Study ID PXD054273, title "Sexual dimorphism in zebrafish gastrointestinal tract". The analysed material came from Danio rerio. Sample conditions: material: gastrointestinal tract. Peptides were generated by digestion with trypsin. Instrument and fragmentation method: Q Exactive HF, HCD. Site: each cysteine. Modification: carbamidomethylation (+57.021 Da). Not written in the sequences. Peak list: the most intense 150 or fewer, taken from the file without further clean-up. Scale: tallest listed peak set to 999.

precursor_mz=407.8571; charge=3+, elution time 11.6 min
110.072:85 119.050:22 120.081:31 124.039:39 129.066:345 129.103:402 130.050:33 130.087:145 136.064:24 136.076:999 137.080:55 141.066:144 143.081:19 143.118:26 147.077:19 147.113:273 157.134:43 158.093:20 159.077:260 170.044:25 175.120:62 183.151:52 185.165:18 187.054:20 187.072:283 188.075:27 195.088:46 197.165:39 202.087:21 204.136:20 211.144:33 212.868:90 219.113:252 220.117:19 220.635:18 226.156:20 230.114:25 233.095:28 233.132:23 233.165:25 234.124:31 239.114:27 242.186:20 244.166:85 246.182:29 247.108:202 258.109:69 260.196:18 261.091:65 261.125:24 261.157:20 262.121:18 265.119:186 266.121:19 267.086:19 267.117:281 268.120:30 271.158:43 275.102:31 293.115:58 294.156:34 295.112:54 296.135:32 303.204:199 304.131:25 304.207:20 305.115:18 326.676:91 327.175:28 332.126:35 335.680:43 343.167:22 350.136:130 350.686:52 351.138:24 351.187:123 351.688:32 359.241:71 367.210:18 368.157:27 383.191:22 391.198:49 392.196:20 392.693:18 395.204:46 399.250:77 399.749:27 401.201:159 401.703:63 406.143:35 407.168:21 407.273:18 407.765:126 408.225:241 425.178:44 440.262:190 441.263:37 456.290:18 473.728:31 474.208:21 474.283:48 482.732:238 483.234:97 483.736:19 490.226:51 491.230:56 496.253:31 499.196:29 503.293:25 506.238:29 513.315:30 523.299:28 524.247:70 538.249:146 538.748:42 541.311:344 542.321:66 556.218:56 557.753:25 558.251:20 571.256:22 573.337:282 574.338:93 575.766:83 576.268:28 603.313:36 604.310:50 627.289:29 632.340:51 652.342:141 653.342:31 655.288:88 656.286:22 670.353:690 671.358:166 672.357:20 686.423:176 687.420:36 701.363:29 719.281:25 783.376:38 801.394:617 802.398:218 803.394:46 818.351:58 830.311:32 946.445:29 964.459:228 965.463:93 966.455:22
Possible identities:
1. AGEYMETHGVK - secure
PTMs: none
Chemical formula: C52H80N14O18S
Theoretical neutral mass: 1220.5496 Da
Share of listed intensity explained: 67%
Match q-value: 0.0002
From protein: thioredoxin-disulfide reductase (NADPH) (txnrd3, A0A8M1PCD1)
Observed mass: 1220.549 Da
Stretches of unproven order: none
Peaks accounted for:
imm(H): 110.072
b2+: 129.066
y1-H2O+: 129.103
y1-NH3+: 130.087
imm(Y): 136.076
imm(Y) isotope: 137.080
y1+: 147.113
int(GE-CO): 159.077
int(GE): 187.072
int(GE) isotope: 188.075
int(HG): 195.088
y4++: 220.635
a3+: 230.114
int(ME-CO): 233.095
int(TH): 239.114
y2+: 246.182
b3+: 258.109
int(ME): 261.091
int(EY-CO): 265.119
int(EY-CO) isotope: 266.121
int(YM-CO): 267.117
int(YM-CO) isotope: 268.120
y5++: 271.158
int(EY-H2O): 275.102
int(EY): 293.115
int(HGV): 294.156
int(YM): 295.112
int(THG): 296.135
y3+: 303.204
y3+ isotope: 304.207
y6-H2O++: 326.676
y6-H2O++ isotope: 327.175
int(GEY-H2O): 332.126
y6++: 335.680
int(GEY): 350.136
int(GEY) isotope: 351.138
int(ETH): 368.157
y7-H2O++: 392.196
int(THGV): 395.204
y7++: 401.201
y7++ isotope: 401.703
int(ETHG): 425.178
y4+: 440.262
y4+ isotope: 441.263
y8-H2O++: 473.728
y8++: 482.732
y8++ isotope: 483.234
y8++ 2nd isotope: 483.736
int(METH): 499.196
y5-H2O+: 523.299
y9-H2O++: 538.249
y9-H2O++ isotope: 538.748
y5+: 541.311
y10++: 575.766
y10++ isotope: 576.268
y6-H2O+: 652.342
y6-H2O+ isotope: 653.342
y6+: 670.353
y6+ isotope: 671.358
y6+ 2nd isotope: 672.357
y7-H2O+: 783.376
y7+: 801.394
y7+ isotope: 802.398
y7+ 2nd isotope: 803.394
y8-H2O+: 946.445
y8+: 964.459
y8+ isotope: 965.463